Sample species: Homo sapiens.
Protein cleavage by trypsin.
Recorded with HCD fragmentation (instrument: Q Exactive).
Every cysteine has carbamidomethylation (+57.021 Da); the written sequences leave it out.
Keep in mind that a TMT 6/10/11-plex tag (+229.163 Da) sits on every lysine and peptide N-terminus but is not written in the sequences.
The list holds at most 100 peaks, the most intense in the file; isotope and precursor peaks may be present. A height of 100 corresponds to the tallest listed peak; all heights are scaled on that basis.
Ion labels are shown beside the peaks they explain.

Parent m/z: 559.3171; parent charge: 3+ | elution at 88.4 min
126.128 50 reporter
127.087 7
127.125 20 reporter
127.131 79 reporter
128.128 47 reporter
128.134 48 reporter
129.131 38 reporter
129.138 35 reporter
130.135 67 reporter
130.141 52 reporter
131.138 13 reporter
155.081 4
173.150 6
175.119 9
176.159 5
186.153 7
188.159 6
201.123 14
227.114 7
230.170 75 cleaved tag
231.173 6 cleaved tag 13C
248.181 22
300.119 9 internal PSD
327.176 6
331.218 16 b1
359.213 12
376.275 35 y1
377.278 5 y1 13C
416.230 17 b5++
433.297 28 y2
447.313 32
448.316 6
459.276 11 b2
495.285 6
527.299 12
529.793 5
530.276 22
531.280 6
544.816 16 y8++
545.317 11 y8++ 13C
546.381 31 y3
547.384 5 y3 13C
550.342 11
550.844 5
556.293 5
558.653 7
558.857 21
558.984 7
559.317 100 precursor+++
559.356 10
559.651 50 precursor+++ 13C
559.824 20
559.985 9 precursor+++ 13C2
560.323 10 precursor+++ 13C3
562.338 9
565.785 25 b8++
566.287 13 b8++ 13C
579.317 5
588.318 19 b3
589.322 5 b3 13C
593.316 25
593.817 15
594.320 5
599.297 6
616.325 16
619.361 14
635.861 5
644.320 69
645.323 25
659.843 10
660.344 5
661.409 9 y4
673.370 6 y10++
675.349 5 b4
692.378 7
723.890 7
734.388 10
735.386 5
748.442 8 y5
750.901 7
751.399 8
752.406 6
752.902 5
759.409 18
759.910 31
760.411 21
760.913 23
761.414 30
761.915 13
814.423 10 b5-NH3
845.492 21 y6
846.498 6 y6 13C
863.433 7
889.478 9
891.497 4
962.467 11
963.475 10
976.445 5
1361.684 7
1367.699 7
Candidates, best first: {"TQESRPSDLGK": "99%"}
Molecular formula: C65[13C]8H124N18[15N]2O24
Calculated mass: 1674.9306 Da
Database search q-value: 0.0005
Protein: Phosphatidylinositol 3,4,5-trisphosphate 5-phosphatase 1 (INPP5D, Q92835)
Location: 988-998
Residues whose order the peaks leave open: none